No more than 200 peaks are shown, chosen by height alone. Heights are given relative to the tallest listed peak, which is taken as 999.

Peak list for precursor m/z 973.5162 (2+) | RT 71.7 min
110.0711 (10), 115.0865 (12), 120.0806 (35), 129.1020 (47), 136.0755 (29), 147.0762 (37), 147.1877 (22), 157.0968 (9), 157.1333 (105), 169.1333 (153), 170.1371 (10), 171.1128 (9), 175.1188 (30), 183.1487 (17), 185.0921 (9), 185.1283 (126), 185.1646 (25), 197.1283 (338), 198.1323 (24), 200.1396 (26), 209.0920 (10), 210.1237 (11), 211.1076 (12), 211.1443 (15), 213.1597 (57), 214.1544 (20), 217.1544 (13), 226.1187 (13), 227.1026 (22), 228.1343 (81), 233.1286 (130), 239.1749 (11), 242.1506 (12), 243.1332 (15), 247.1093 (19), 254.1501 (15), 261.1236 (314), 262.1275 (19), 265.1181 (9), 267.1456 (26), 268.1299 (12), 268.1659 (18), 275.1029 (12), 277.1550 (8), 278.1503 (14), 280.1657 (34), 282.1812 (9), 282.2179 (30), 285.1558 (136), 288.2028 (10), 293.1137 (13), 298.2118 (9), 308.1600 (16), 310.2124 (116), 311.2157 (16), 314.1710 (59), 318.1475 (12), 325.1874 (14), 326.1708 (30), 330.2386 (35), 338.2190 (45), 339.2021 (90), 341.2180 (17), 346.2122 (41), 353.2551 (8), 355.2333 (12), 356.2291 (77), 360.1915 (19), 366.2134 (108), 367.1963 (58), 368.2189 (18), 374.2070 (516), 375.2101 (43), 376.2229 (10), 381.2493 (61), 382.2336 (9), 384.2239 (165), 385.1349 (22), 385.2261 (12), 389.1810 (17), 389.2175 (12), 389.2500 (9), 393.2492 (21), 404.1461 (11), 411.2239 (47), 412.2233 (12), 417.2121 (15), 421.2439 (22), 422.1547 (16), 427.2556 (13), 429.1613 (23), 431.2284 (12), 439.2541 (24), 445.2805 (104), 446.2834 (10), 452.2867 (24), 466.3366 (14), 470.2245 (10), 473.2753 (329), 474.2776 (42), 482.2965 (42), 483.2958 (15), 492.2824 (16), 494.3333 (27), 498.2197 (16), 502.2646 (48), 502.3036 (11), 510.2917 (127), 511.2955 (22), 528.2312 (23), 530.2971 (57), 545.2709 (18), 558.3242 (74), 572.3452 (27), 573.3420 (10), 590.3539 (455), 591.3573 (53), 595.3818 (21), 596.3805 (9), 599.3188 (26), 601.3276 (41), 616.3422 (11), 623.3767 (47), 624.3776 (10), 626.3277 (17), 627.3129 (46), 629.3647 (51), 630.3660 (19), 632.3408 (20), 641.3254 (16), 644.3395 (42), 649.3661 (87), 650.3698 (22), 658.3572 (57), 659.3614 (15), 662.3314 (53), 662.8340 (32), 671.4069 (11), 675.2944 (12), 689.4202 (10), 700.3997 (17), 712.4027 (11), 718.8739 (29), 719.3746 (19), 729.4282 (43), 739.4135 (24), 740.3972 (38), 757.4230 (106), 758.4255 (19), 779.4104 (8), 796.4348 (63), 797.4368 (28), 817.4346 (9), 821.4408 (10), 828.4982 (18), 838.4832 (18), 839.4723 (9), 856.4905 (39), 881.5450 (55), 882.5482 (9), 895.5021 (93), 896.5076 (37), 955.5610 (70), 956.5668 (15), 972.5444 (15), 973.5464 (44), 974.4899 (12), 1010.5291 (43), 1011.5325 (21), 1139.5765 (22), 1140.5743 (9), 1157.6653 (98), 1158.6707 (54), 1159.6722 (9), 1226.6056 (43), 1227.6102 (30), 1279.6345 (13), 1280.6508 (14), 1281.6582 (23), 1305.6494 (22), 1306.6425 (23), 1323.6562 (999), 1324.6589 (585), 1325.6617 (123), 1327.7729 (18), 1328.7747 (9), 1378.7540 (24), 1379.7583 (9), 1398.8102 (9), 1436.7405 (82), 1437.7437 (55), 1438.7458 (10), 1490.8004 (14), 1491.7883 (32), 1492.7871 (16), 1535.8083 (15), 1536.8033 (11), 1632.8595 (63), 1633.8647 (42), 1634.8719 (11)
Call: ALEPVIPSEDVFPYTIR
Reliability: 99%
Other contenders: n/a
Modifications: none
Cleavages seen: 14 of 16
Measured neutral mass: 1945.018 Da
Residues the ladder does not order: A1-L2, P13-Y14
Marked peaks:
120.0806: immonium F
136.0755: immonium Y
157.1333: a2
175.1188: y1
185.1283: b2
288.2028: y2
308.1600: internal-EPV-H2O
310.2124: internal-PVI
311.2157: internal-PVI 13C
314.1710: b3
326.1708: internal-EPV
389.2500: y3
411.2239: b4
412.2233: b4 13C
429.1613: internal-PSED
439.2541: internal-LEPV
482.2965: a5
483.2958: a5 13C
492.2824: b5-H2O
510.2917: b5
511.2955: b5 13C
528.2312: internal-PSEDV
595.3818: a6
596.3805: a6 13C
623.3767: b6
624.3776: b6 13C
632.3408: y5-NH3
649.3661: y5
650.3698: y5 13C
662.3314: y11²⁺
662.8340: y11²⁺ 13C
675.2944: internal-PSEDVF
718.8739: y12²⁺
719.3746: y12²⁺ 13C
779.4104: y6-NH3
796.4348: y6
797.4368: y6 13C
895.5021: y7
896.5076: y7 13C
1010.5291: y8
1011.5325: y8 13C
1139.5765: y9
1140.5743: y9 13C
1226.6056: y10
1227.6102: y10 13C
1305.6494: y11-H2O
1306.6425: y11-H2O 13C
1323.6562: y11
1324.6589: y11 13C
1325.6617: y11 13C2
1436.7405: y12
1437.7437: y12 13C
1438.7458: y12 13C2
1535.8083: y13
1536.8033: y13 13C
1632.8595: y14
1633.8647: y14 13C
1634.8719: y14 13C2
Likely also present: ALIGVPIPDENNPINIVR/2 at m/z 972.55, with b3 298.2118, b4 355.2333, y11 1280.6508, y13 1490.8004

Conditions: Protein cleavage by trypsin. MS/MS on Orbitrap Exploris 480, fragmentation by HCD.